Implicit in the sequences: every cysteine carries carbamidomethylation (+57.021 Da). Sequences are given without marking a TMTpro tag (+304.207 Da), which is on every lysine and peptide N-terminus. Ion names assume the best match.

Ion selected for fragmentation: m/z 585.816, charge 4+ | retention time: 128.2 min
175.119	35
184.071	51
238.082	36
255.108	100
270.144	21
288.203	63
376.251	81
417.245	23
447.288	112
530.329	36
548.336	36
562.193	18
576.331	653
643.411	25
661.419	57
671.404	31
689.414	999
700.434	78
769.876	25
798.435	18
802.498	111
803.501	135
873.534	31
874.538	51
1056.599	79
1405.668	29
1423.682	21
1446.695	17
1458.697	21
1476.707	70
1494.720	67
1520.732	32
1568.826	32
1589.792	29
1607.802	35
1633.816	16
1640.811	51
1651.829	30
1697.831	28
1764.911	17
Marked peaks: y1 175.119, y2 288.203, y3 417.245, y4 530.329, y5 643.411, y6 700.434, y15^2+ 769.876, y16 1651.829, y17 1764.911, b1 376.251, b2 447.288, b3 576.331, b4 689.414, b5 802.498, b6 873.534, b14 1640.811, b15 1697.831, y15-18 1520.732, y16-18 1633.816, b4-18 671.404, b8-18 1056.599, a3 548.336, a4 661.419
Suggested sequence: AAELIANSLATAGDGLIELR with a calcium ion in place of two protons (+37.947 Da); the site is not settled (0.90)
Neutral mass: 2339.235 Da

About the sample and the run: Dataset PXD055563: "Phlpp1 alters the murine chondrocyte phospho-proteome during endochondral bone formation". Species of origin: Mus musculus. The sample: material: chondrocytes; extract: total protein (unenriched); fraction: 10. Proteolysis was carried out with trypsin. Instrument used: Orbitrap Fusion Lumos.